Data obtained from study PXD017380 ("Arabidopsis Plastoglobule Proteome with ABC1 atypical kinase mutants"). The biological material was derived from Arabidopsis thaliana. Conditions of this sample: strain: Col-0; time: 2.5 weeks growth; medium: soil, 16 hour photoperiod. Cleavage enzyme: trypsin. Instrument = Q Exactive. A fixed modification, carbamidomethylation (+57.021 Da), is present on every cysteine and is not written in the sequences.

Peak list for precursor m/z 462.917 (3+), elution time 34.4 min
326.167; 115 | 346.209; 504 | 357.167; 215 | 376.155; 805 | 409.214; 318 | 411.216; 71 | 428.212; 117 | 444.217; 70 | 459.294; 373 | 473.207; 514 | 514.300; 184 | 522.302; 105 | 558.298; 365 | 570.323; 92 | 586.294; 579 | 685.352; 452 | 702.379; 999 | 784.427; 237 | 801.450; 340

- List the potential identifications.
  {"M[Oxidation]IDPIVNELAQK": "99%"}

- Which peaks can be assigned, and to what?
  346.209 y3, 459.294 y4, 702.379 y6, 801.450 y7, 376.155 b3, 473.207 b4, 586.294 b5, 570.323 y5-H2O, 784.427 y7-NH3, 558.298 a5, 428.212 internal NELA

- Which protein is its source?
  Thioredoxin M1, chloroplastic (At1g03680, O48737), residues 109 to 120 (not unique: other genes encoding it, 1).

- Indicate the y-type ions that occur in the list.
  y3, y4, y6 and y7.

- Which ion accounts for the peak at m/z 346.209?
  Peak m/z 346.209 -> y3: the last 3 residues (AQK), charge 1+.